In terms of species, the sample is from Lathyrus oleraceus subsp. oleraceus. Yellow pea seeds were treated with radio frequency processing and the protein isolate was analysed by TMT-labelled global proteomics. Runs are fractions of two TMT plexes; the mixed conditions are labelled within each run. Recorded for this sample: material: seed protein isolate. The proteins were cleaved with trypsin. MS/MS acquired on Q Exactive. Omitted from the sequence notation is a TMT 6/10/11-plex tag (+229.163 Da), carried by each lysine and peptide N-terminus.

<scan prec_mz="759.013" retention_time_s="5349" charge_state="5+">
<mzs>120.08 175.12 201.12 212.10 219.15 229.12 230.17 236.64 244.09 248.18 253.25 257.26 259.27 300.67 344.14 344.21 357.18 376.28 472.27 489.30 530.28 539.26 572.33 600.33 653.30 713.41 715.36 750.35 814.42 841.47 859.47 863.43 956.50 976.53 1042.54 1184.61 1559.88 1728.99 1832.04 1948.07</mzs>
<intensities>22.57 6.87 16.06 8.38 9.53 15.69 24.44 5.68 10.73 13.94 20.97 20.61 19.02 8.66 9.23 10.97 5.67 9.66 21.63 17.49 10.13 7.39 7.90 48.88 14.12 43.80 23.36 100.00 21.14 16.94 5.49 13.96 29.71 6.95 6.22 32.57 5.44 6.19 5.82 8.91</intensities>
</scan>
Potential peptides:
  NQQLQDLDLFVNSVDLKEGSLLLPNYNSR 0.50
  NQQLQDLDIFVNSVDIKEGSLLLPNYNSR 0.50
The sequence fits with Ile and with Leu.
Observed mass: 3790.029 Da
Annotated peaks under the best match: y1+ (175.12) | y4+ (539.26) | y5+ (653.30) | y6+ (750.35) | y7+ (863.43) | y8+ (976.53) | y15+ (1948.07) | b1+ (344.21) | b2+ (472.27) | b3+ (600.33) | b4+ (713.41) | b5+ (841.47) | b6+ (956.50) | b8+ (1184.61) | a3+ (572.33) | int SL (201.12) | int PN (212.10) | int DL (229.12) | int QD (244.09) | int DLD (344.14) | int LQD (357.18) | Imm-F (120.08) | cleaved tag (230.17)